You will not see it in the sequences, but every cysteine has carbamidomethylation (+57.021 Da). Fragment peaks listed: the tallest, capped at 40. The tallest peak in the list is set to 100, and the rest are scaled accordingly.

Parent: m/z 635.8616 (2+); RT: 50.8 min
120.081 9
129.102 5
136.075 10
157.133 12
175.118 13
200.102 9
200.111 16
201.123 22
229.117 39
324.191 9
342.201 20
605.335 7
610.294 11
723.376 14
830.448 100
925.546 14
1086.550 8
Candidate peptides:
1) EVLVPQGPLYR	firm
Modifications: none; Theoretical neutral mass: 1269.7081 Da; Mass error: +0.4 ppm; Backbone bonds with an ion: 5 of 10; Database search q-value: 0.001; Protein's organism: Bos taurus
Interpreted peaks:
120.081 9 n/a
129.102 5 n/a
136.075 10 imm(Y)
157.133 12 n/a
175.118 13 y1
200.102 9 n/a
200.111 16 n/a
201.123 22 a2
229.117 39 b2
324.191 9 b3-H2O
342.201 20 b3
605.335 7 y5
610.294 11 n/a
723.376 14 n/a
830.448 100 y7
925.546 14 n/a
1086.550 8 n/a

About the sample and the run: This one is from Bos taurus. Experimental condition: strain: TBL20 (BL20 infected with Theileria annulata Hissar); material: extracellular vesicles from culture supernatant; treatment: Theileria annulata infection; time: 12 hours conditioning; medium: RPMI with 20% EV-depleted fetal calf serum; extract: ultracentrifugation EV pellet, tryptic digest. Digestion of the proteins employed trypsin. The measurements were made on Q Exactive.